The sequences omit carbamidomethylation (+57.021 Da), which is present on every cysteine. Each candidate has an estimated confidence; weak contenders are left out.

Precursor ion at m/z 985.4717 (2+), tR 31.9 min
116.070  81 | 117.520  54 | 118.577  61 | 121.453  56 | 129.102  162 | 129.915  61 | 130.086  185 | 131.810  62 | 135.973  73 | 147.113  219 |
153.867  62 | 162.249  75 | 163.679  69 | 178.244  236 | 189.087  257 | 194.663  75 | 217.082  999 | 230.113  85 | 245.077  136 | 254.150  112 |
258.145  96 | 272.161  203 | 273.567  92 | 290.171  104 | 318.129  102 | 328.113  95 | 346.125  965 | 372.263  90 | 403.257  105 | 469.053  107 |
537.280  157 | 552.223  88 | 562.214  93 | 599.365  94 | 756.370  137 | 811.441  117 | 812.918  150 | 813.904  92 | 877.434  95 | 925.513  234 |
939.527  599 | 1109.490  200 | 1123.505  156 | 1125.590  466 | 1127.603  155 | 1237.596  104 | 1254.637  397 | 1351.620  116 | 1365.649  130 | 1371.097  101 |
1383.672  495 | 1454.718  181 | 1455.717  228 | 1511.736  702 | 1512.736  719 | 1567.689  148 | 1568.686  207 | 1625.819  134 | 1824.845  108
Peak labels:
147.113 y1 +K
290.171 y2 +E[Methyl]
403.257 y3 +I
939.527 y8
1125.590 y10 +GE
1254.637 y11 +E
1383.672 y12 +E
1454.718 y13 +A
1511.736 y14 +G
756.370 y14^2+
812.918 y15^2+ +L
877.434 y16^2+ +E
217.082 b2 +TD
346.125 b3 +E
1567.689 b15
129.102 y1-H2O
130.086 y1-NH3
272.161 y2-H2O
1237.596 y11-NH3
328.113 b3-H2O
189.087 a2
318.129 a3
245.077 internal DE
537.280 internal PRPAD
1455.717 y13 M+1
1512.736 y14 M+1
1568.686 b15 M+1
Ranking:
1. TDELGAEEGEPRPADIE[Methyl]K, probability 0.90
Mods: methylation on E17 | Chemical formula: C82H132N22O34 | Intensity explained: 71% | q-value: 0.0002 | Order not shown by the fragments: T1-D2, G9-E10, P11-D15

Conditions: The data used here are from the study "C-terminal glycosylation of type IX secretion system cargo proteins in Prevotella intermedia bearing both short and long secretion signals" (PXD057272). Organism(s): Prevotella intermedia ATCC 25611 = DSM 20706. Sample details: strain: ATCC 25611; medium: brain-heart infusion and tryptic soy broth with hemin, vitamin K and cysteine; time: 24 h growth. The protease used was trypsin. What were the spectra measured on? Orbitrap Fusion Lumos.